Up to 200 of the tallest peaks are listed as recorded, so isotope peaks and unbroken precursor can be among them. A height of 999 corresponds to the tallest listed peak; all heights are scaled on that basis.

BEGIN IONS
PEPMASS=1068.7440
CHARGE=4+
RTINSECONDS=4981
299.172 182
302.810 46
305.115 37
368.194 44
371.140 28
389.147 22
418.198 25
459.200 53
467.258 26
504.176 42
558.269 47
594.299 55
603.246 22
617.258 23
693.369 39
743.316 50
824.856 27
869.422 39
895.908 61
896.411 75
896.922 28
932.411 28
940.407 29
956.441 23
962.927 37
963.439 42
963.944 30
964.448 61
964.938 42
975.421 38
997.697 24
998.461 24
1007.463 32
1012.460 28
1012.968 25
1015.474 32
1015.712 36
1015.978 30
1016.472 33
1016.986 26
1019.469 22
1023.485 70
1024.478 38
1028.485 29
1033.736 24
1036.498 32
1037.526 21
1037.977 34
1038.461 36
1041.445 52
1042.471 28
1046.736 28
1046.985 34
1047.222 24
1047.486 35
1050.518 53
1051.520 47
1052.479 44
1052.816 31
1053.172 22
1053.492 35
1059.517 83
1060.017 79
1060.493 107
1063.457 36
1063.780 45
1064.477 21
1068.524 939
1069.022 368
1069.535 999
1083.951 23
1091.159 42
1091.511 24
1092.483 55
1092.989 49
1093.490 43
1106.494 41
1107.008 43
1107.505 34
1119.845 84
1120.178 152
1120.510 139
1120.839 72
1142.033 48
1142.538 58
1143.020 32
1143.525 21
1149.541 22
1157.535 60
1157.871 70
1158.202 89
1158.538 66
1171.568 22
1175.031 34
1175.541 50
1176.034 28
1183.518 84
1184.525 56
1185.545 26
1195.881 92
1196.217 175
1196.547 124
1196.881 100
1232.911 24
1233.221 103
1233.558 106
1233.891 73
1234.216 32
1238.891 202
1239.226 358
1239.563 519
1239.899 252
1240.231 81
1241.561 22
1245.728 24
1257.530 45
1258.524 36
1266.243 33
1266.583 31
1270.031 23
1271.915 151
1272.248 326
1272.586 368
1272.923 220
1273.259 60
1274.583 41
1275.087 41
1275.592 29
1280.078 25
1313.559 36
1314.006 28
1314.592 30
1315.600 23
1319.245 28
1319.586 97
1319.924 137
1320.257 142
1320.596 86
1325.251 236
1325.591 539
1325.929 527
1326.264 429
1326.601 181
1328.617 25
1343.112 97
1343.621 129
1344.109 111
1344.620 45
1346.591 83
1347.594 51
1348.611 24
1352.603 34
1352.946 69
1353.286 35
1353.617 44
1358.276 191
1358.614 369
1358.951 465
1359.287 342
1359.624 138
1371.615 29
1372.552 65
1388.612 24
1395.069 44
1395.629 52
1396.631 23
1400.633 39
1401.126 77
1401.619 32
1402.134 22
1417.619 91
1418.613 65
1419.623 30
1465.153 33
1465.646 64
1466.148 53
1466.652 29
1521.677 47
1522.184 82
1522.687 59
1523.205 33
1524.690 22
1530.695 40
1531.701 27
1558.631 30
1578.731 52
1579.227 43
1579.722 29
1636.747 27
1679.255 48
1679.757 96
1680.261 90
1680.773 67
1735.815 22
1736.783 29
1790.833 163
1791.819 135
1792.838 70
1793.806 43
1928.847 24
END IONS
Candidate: AQVC[Carbamidomethyl]VEDISDILEDHAQHHFHPYIAYC[Carbamidomethyl]SNEVYQQR (probable)
Modifications: carbamidomethylation on C4 and carbamidomethylation on C27
Molecular formula: C186H271N53O60S2
Precursor error: +5.7 ppm
Backbone bonds with an ion: 25 of 34
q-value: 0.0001
Protein's organism: Mus musculus
Neutral mass: 4270.947 Da
Order not fixed by the main ion series: A1-Q2, S9-D10, A16-Q17, P22-Y23, S28-E30, Y32-R35
Annotation: 1325.59 = y32 3+ isotope; 1325.93 = y32 3+ 2nd isotope; 1239.56 = y30 3+ 2nd isotope; 1358.95 = y33 3+ 2nd isotope; 1326.26 = y32 3+ 3rd isotope; 1358.61 = y33 3+ isotope; 1272.59 = y31 3+ 2nd isotope; 1239.23 = y30 3+ isotope; 1359.29 = y33 3+ 3rd isotope; 1272.25 = y31 3+ isotope; 1239.90 = y30 3+ 3rd isotope; 1325.25 = y32 3+; 1272.92 = y31 3+ 3rd isotope; 1238.89 = y30 3+; 1358.28 = y33 3+; 299.17 = b3; 1196.22 = y29 3+ isotope; 1790.83 = y14; 1120.18 = y27 3+ isotope; 1271.92 = y31 3+; 1120.51 = y27 3+ 2nd isotope; 1343.62 = y21 2+ isotope; 1196.55 = y29 3+ 2nd isotope; 1196.88 = y29 3+ 3rd isotope; 1343.11 = y21 2+; 1679.76 = y27 2+ isotope; 1195.88 = y29 3+; 1417.62 = y11; 1680.26 = y27 2+ 2nd isotope; 1158.20 = y28 3+ 2nd isotope; 1119.85 = y27 3+; 1183.52 = y9; 1346.59 = y10; 1522.18 = y24 2+ isotope; 1401.13 = y22 2+ isotope; 896.41 = y14 2+ isotope; 1120.84 = y27 3+ 3rd isotope; 1157.87 = y28 3+ isotope; 1023.49 = y8; 1680.77 = y27 2+ 3rd isotope; 1158.54 = y28 3+ 3rd isotope; 1418.61 = y11 isotope; 1465.65 = y23 2+ isotope; 895.91 = y14 2+; 964.45 = y15 2+; 1157.54 = y28 3+; 1522.69 = y24 2+ 2nd isotope; 1184.53 = y9 isotope; 594.30 = y4; 459.20 = b4; 1466.15 = y23 2+ 2nd isotope; 1347.59 = y10 isotope; 1175.54 = y18 2+ isotope; 1679.26 = y27 2+; 1521.68 = y24 2+; 558.27 = b5; 1052.48 = y25 3+; 504.18 = internal C[Carbamidomethyl]VED; 1274.58 = y20 2+; 1275.09 = y20 2+ isotope; 1106.49 = y17 2+; 1530.70 = y12; 1400.63 = y22 2+; 693.37 = y5; 1037.98 = y16 2+; 1175.03 = y18 2+; 1465.15 = y23 2+; 1401.62 = y22 2+ 2nd isotope; 1052.82 = y25 3+ isotope; 1419.62 = y11 2nd isotope; 1466.65 = y23 2+ 3rd isotope; 1275.59 = y20 2+ 2nd isotope; 1371.62 = b23 2+; 1176.03 = y18 2+ 2nd isotope; 371.14 = internal C[Carbamidomethyl]VE-H2O; 1531.70 = y12 isotope; 1735.82 = y28 2+; 389.15 = internal C[Carbamidomethyl]VE; 1241.56 = b21 2+; 1064.48 = parent-NH3 4+

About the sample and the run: The sample was prepared from Mus musculus. Conditions of this sample: strain: C57BL/6; material: jejunum enterocytes. Digestion was done with trypsin. These are HCD spectra.